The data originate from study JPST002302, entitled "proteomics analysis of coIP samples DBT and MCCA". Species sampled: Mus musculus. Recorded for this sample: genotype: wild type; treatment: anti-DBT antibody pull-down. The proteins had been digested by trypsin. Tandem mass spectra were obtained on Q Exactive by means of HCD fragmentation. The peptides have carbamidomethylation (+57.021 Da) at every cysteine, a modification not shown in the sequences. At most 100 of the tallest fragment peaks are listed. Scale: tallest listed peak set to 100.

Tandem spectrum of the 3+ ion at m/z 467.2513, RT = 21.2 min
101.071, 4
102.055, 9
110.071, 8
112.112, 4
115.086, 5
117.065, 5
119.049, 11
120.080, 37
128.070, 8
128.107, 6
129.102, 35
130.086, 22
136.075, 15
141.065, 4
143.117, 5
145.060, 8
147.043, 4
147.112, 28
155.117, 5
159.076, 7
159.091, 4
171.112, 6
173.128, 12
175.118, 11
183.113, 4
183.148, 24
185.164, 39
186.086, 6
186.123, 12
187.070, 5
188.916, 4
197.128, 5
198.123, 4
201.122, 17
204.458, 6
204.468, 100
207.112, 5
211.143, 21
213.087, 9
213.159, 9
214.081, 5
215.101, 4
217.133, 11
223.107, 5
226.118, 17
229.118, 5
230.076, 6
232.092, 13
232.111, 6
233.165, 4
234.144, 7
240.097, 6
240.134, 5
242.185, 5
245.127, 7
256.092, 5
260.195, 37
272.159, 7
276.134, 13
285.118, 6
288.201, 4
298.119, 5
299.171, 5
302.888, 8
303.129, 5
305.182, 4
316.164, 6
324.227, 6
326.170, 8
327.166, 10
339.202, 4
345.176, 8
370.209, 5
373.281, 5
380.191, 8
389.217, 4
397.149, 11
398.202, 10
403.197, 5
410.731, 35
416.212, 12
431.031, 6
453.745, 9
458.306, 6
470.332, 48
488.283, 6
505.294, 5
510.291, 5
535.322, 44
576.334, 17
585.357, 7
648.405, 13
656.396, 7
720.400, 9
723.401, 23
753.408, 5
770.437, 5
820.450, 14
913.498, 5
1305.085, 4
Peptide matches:
#1 SGSLAVDNADPILK (confidence 99%)
Calculated mass: 1398.7355 Da
Matched intensity: 27%
From protein: Glycogen debranching enzyme (Agl, F8VPN4)
Measured neutral mass: 1398.732 Da
Order not shown by the fragments: S1-G2, V6-D7
Identified fragments: 147.11 = y1 | 260.20 = y2 | 373.28 = y3 | 470.33 = y4 | 585.36 = y5 | 656.40 = y6 | 770.44 = y7 | 145.06 = b2 | 232.09 = b3 | 345.18 = b4 | 416.21 = b5 | 129.10 = y1-H2O | 130.09 = y1-NH3 | 242.19 = y2-H2O | 753.41 = y7-NH3 | 214.08 = b3-H2O | 327.17 = b4-H2O | 398.20 = b5-H2O | 117.07 = a2 | 272.16 = internal-SLA | 324.23 = internal-PIL | 326.17 = internal-DPI
Looks chimeric with: IPFASIASK (2+, m/z 467.27): 211.14 = b2 | 234.14 = y2 | 305.18 = y3 | 505.29 = y5 | 576.33 = y6 | 723.40 = y7 | 820.45 = y8